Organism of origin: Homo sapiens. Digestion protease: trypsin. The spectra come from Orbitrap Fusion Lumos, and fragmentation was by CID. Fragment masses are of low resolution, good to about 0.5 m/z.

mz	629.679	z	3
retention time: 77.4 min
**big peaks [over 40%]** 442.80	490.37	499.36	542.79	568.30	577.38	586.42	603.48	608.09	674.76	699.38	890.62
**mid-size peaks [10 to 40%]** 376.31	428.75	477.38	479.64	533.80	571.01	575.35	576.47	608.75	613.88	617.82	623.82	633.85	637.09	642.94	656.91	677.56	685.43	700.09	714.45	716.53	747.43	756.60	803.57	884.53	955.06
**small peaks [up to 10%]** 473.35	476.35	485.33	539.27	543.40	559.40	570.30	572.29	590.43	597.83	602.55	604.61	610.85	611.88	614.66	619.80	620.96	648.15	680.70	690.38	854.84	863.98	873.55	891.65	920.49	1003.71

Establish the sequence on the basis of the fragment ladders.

The precursor, m/z 629.679 with charge state 3+, has neutral mass 1886.015 Da.

Reading from the C-terminal end, the y series starts at water plus a proton (19.018):
y1 376.31: +357.29 = K(+229.16)
y2 490.37: +114.06 = N
y3 603.48: +113.11 = L/I
y4 716.53: +113.05 = L/I
y5 803.57: +87.04 = S
y6 890.62: +87.05 = S
y7 1003.71: +113.09 = L/I
From the last y ion up to MH+: 883.31 = a gap, not read here

Beginning at a proton (1.007), read the b ions from the N-terminus:
b ion 575.35: +574.34 = a gap, not read here
b ion 747.43: +172.08 = possibly A + T, or D + G
b ion 884.53: +137.10 = H

Partial sequence: <gap 574.34><gap 172.08>HLSSLLNK(tmt). Any L could be I.

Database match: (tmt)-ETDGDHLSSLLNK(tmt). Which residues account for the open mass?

- (tmt)-ETD: calculated 574.280, observed 574.34
- GD: calculated 172.048, observed 172.08
Its calculated mass is 1886.015 Da, and the precursor gives 1886.015.

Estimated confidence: very high
Peak identities:
376.31,y1
442.80,b6(2+)
473.35,y2-NH3
490.37,y2
499.36,b7(2+)
533.80,b8-H2O(2+)
542.79,b8(2+)
571.01,y8(2+)
575.35,b3
586.42,b9(2+)
603.48,y3
604.61,y3 iso1
623.82,precursor-H2O(3+)
642.94,b10(2+)
656.91,y10(2+)
690.38,b11-H2O(2+)
699.38,b11(2+)
714.45,y11(2+)
716.53,y4
747.43,b5
756.60,b12(2+)
803.57,y5
873.55,y6-NH3
884.53,b6
890.62,y6
891.65,y6 iso1
1003.71,y7